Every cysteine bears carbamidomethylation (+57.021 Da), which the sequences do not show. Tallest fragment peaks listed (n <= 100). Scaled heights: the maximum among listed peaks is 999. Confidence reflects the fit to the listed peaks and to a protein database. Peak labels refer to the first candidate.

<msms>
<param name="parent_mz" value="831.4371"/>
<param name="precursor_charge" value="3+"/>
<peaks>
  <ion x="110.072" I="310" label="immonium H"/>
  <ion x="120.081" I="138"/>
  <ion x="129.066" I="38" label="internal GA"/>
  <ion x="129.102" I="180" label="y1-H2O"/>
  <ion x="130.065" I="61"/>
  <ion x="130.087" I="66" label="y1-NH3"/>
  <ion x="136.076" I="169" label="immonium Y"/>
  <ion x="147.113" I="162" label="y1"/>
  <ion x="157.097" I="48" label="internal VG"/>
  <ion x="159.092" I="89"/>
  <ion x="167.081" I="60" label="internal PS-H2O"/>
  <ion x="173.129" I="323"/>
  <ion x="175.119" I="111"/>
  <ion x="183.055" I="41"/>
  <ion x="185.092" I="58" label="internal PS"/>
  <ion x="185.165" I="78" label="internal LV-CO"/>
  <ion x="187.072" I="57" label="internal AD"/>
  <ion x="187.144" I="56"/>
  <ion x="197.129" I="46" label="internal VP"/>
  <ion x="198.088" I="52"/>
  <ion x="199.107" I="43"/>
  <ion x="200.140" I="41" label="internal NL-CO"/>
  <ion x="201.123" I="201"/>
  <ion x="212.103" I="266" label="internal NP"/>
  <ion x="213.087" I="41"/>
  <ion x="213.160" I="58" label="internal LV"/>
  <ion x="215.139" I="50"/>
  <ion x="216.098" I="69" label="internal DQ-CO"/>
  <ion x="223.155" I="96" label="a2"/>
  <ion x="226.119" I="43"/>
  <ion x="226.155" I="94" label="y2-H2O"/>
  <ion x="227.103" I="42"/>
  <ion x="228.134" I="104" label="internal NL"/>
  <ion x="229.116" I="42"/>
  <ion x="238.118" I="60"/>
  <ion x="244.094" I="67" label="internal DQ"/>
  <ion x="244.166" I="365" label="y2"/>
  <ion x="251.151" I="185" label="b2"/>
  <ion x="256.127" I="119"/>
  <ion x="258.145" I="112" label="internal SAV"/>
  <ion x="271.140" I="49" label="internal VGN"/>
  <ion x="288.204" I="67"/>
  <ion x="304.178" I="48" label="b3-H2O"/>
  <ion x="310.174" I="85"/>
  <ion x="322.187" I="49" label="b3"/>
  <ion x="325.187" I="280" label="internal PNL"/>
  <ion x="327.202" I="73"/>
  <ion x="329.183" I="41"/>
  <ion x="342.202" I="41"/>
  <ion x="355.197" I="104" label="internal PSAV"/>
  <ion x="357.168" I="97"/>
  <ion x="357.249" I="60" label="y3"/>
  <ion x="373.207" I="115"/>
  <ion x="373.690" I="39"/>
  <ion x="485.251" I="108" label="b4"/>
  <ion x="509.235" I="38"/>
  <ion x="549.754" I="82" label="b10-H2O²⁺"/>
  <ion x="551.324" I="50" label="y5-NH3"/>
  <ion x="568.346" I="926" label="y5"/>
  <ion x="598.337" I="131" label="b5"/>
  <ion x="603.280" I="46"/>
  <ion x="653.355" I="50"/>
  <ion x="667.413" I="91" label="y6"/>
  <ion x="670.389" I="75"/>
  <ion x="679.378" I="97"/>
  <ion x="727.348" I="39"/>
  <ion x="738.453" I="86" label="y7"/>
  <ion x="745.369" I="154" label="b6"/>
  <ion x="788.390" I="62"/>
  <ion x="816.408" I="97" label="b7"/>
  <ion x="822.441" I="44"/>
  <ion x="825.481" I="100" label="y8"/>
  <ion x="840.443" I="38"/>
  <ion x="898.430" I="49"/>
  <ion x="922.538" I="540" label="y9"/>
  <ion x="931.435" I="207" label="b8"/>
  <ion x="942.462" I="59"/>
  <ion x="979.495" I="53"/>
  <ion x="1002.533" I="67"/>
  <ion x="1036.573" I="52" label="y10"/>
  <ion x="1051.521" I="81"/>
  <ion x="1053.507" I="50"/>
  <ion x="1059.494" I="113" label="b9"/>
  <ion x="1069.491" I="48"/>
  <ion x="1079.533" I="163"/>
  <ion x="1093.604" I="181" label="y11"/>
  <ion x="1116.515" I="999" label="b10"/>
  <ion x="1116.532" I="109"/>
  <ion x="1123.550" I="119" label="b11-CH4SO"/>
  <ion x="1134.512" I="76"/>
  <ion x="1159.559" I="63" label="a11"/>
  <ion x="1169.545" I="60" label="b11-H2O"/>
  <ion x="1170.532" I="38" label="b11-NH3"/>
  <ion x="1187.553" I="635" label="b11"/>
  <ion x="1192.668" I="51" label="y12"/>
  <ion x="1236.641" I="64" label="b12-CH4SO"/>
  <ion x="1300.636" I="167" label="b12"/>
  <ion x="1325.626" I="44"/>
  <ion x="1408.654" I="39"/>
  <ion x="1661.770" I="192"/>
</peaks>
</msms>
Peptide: HLAYLM(ox)ADQGALVGNPSAVPNLPK - 0.99
Molecular formula: C111H178N30O33S | Monoisotopic mass: 2491.2893 Da | Matched intensity: 70% | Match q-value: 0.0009 | Neutral mass: 2491.289 Da

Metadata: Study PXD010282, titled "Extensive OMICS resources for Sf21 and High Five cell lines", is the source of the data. The study covers Spodoptera frugiperda and Trichoplusia ni. The sample: strain: Sf21; material: cells; extract: tryptic peptides, high pH reversed-phase prefractionated; method: MaxQuant Andromeda peak list, HCD FTMS. Proteolysis was carried out with trypsin. Processing: isotope clusters collapsed and converted to charge 1; other peaks left as measured.